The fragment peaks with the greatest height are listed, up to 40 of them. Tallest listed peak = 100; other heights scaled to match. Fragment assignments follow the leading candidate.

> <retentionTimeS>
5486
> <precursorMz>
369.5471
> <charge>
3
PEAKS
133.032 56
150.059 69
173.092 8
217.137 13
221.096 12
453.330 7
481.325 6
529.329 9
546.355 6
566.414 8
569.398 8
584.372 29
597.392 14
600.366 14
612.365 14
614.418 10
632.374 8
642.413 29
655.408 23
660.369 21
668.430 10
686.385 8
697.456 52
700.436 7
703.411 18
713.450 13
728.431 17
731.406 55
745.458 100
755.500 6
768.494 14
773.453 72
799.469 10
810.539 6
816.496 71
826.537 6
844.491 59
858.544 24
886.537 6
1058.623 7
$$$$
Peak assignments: a6 at 745.458; b6 at 773.453; y1 at 150.059; a7 at 858.544; b5 at 660.369; y2 at 221.096; b4 at 529.329; a5 at 632.374; b7 at 886.537
Matches:
* RKLMMILAM (99%)
Mods: none | Molecular formula: C48H91N13O10S3 | Calculated mass: 1105.6174 Da | Explained intensity: 35% | Protein: Bax inhibitor 1 (TMBIM6, P55061) | Protein's organism: Homo sapiens | Measured neutral mass: 1105.619 Da | Residues whose order the peaks leave open: R1-M4

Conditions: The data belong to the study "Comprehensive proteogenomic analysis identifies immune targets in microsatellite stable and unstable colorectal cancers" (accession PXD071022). Organism(s): Homo sapiens. Experimental condition: material: primary tumor tissue (colon); clinical group: colorectal adenocarcinoma; extract: HLA class I peptides (W6/32 immunoprecipitation). Keep in mind that nobody digested this sample with a protease before measuring it. MS used: Orbitrap Ascend.